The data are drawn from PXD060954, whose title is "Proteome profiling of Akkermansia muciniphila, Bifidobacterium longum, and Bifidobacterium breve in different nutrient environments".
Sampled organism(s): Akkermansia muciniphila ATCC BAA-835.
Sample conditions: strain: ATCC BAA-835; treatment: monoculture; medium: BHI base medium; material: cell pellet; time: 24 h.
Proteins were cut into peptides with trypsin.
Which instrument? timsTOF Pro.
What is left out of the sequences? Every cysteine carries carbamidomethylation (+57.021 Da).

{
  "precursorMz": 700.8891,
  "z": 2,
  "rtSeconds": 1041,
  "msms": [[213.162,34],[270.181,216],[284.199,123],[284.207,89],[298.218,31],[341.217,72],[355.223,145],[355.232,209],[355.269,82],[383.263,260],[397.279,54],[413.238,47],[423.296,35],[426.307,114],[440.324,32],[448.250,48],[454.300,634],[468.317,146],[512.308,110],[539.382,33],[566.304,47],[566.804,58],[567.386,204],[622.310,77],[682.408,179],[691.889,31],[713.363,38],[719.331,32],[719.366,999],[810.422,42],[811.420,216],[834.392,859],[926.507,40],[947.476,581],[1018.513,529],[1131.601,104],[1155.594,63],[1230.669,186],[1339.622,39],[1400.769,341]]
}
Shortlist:
1) VAVLAIDPSSSVSR - confident
PTMs: none
Calculated mass: 1399.7671 Da
Precursor mass error: -2.5 ppm
Matched intensity: 82%
Bonds covered: 8 of 13
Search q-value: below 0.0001
Organism: Akkermansia muciniphila
Peak annotations: 270.18 b3, 355.23 internal AVLA, 355.27 a4, 383.26 b4, 397.28 internal VLAI, 413.24 internal LAID, 426.31 a5, 448.25 y4, 454.30 b5, 566.30 y11++, 566.80 y11++ 13C, 567.39 b6, 622.31 y6, 682.41 b7, 691.89 p-H2O++, 719.37 y7, 834.39 y8, 947.48 y9, 1018.51 y10, 1131.60 y11, 1230.67 y12, 1400.77 p